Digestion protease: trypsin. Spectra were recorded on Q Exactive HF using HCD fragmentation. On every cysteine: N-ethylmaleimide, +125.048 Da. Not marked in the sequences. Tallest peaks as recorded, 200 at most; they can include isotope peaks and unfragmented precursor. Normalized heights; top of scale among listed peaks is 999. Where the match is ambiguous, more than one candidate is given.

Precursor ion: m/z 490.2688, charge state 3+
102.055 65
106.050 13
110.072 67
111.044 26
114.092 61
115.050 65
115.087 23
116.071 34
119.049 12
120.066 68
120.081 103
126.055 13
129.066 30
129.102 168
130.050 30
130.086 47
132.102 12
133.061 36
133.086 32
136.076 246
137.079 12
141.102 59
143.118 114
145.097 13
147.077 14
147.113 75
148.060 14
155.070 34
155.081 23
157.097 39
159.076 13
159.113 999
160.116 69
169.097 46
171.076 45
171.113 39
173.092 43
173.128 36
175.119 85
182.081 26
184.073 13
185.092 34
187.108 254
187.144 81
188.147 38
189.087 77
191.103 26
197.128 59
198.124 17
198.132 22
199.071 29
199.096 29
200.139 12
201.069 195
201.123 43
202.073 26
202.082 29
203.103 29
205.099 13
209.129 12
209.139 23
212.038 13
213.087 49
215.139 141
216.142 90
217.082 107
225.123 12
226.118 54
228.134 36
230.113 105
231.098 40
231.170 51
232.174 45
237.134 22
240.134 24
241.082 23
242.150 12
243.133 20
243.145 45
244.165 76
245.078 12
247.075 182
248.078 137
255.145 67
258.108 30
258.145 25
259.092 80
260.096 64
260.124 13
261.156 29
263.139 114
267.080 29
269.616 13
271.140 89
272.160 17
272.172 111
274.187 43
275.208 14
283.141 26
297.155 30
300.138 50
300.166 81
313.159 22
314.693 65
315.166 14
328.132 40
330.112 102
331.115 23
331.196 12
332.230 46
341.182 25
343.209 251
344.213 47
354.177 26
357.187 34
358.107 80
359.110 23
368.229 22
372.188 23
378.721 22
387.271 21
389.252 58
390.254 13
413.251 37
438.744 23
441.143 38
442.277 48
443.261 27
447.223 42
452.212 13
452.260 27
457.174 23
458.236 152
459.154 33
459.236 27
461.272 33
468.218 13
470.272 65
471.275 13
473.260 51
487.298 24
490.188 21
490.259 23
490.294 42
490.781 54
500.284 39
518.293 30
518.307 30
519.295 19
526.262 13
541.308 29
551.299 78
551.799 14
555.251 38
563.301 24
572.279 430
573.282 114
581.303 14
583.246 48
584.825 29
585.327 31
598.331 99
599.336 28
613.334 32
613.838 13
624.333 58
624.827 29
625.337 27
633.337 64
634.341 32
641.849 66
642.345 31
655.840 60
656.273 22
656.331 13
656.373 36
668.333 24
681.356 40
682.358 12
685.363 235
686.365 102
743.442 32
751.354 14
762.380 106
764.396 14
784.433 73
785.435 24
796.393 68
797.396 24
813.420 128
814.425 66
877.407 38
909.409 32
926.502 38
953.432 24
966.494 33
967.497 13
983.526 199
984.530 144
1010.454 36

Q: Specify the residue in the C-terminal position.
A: Arginine, symbol R.

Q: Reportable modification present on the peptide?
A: Yes, modified as follows: a diglycine remnant of ubiquitin on K4.

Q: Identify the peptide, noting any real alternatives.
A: SVGK(+114.04)GIQINDAPR (near certain)

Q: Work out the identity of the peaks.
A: 175.119: y1 +R; 272.172: y2 +P; 343.209: y3 +A; 458.236: y4 +D; 572.279: y5 +N; 685.363: y6 +I; 813.420: y7 +Q; 926.502: y8 +I; 983.526: y9 +G; 613.334: y10 2+ +K(+114.04); 641.849: y11 2+ +G; 187.108: b2 +SV; 656.373: b6; 784.433: b7 +Q; 255.145: y2-NH3; 555.251: y5-NH3; 668.333: y6-NH3; 796.393: y7-NH3; 966.494: y9-NH3; 633.337: y11-NH3 2+; 169.097: b2-H2O; 226.118: b3-H2O; 526.262: b5-NH3; 159.113: a2; 129.102: internal-VG-CO; 143.118: internal-GI-CO; 157.097: internal-VG; 171.113: internal-GI; 200.139: internal-IN-CO; 228.134: internal-IN; 242.150: internal-IQ; 300.166: internal-GK(+114.04); 357.187: internal-GK(+114.04)G; 413.251: internal-K(+114.04)GI; 470.272: internal-GK(+114.04)GI; 541.308: internal-K(+114.04)GIQ; 160.116: a2 M+1; 344.213: y3 M+1; 459.236: y4 M+1; 471.275: internal-GK(+114.04)GI M+1; 573.282: y5 M+1; 613.838: y10 2+ M+1; 642.345: y11 2+ M+1; 686.365: y6 M+1; 785.435: b7 M+1; 797.396: y7-NH3 M+1; 814.425: y7 M+1; 967.497: y9-NH3 M+1; 984.530: y9 M+1

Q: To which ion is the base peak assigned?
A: The m/z 159.113 peak is a2, meaning the first 2 residues (SV), charge 1+, minus CO.

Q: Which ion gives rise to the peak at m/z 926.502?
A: m/z 926.502 is identified as y8, representing the last 8 residues (IQINDAPR), charge 1+.